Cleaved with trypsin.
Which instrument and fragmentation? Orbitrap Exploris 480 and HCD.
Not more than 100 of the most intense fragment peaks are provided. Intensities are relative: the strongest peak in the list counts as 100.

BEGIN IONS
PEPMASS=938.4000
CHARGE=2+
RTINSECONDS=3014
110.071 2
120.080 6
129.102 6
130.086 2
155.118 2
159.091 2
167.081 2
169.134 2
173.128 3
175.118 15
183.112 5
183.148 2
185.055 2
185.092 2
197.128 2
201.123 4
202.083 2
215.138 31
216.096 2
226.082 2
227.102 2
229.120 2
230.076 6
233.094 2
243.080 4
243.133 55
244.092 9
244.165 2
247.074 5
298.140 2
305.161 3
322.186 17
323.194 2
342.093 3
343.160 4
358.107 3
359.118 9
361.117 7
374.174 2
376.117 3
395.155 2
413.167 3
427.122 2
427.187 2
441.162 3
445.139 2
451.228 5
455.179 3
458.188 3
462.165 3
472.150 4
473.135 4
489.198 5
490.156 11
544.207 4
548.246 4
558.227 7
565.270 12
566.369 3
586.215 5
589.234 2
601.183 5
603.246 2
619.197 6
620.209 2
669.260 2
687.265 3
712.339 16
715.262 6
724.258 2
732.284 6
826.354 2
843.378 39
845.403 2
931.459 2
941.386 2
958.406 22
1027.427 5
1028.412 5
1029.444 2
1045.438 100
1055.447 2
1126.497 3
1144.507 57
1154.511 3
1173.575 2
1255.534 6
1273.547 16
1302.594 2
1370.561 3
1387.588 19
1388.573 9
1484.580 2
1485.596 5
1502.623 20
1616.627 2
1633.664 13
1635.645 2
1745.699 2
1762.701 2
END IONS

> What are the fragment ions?
| m/z | ion |
|---|---|
| 175.118 | y1 +R |
| 322.186 | y2 +F |
| 451.228 | y3 +E |
| 565.270 | y4 +N |
| 712.339 | y5 +F |
| 843.378 | y6 +M |
| 958.406 | y7 +D |
| 1045.438 | y8 +S |
| 1144.507 | y9 +V |
| 1273.547 | y10 +E |
| 1387.588 | y11 +N |
| 1502.623 | y12 +D |
| 1633.664 | y13 +M |
| 1762.701 | y14 +E |
| 243.133 | b2 +IE |
| 374.174 | b3 +M |
| 489.198 | b4 +D |
| 603.246 | b5 +N |
| 732.284 | b6 +E |
| 305.161 | y2-NH3 |
| 548.246 | y4-NH3 |
| 826.354 | y6-NH3 |
| 941.386 | y7-NH3 |
| 1027.427 | y8-H2O |
| 1028.412 | y8-NH3 |
| 1126.497 | y9-H2O |
| 1255.534 | y10-H2O |
| 1370.561 | y11-NH3 |
| 1485.596 | y12-NH3 |
| 1616.627 | y13-NH3 |
| 586.215 | b5-NH3 |
| 715.262 | b6-NH3 |
| 215.138 | a2 |
| 201.123 | internal EV-CO |
| 202.083 | internal DN-CO |
| 216.096 | internal NE-CO |
| 226.082 | internal NE-H2O |
| 229.120 | internal EV |
| 230.076 | internal DN |
| 244.092 | internal NE |
| 247.074 | internal MD |
| 343.160 | internal NEV |
| 358.107 | internal EMD-H2O |
| 359.118 | internal DNE |
| 361.117 | internal MDN |
| 376.117 | internal EMD |
| 458.188 | internal DNEV |
| 490.156 | internal EMDN |
| 120.080 | immonium F |

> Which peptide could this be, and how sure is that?
IEMDNEVSDMFNEFR
P(correct): 0.90

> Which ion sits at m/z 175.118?
m/z 175.118 is y1: the last residue (R), charge 1+.

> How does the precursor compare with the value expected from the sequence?
theoretical_mz=938.3980; error=+2.1 ppm.

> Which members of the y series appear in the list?
y1, y2, y3, y4, y5, y6, y7, y8, y9, y10, y11, y12, y13 and y14.